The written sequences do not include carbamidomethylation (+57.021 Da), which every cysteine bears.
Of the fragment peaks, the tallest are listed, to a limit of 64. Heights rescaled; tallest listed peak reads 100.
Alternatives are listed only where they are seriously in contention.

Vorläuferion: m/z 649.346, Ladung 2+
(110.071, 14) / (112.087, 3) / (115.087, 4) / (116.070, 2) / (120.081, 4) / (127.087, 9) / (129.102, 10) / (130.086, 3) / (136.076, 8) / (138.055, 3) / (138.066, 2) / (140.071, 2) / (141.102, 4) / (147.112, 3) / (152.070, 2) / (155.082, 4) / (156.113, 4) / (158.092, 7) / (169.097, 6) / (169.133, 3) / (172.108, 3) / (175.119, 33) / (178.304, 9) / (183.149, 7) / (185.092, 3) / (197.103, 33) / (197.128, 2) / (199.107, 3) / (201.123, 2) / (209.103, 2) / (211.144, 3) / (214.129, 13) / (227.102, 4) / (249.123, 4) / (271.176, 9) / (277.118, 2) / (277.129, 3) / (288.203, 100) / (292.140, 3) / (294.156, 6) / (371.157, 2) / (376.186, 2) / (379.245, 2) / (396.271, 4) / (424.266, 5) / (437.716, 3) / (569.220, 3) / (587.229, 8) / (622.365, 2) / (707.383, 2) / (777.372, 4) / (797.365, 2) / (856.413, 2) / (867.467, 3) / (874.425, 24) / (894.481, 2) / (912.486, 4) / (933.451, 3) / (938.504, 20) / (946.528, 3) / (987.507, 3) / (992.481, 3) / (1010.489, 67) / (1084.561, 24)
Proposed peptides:
  GRPLPEGSTDIR: 99%
Modified residues: none; Elemental formula: C54H92N18O19; Backbone bonds with an ion: 7 of 11; Observed mass: 1296.677 Da; Residues the ladder does not order: G1-R2, E6-G7, S8-D10
Matched peaks:
ion	m/z
imm(R-NH3)	112.09
y_1-NH3	158.09
y_1	175.12
internal PL-CO	183.15
b_2-NH3	197.10
internal PE-CO	199.11
internal PL	211.14
b_2	214.13
internal PE	227.10
y_2-NH3	271.18
y_2	288.20
b_3-NH3	294.16
internal PEGS	371.16
a_4	396.27
b_4	424.27
y_8^2	437.72
internal PEGSTD	587.23
b_7	707.38
y_7	777.37
y_8-H2O	856.41
y_8	874.43
y_9	987.51
b_10-H2O	992.48
b_10	1010.49
y_10	1084.56

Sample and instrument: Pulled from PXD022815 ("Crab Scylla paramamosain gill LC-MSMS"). Organism of origin: Scylla paramamosain. The protein sample was treated with trypsin for digestion. Instrument: Orbitrap Fusion Lumos, HCD.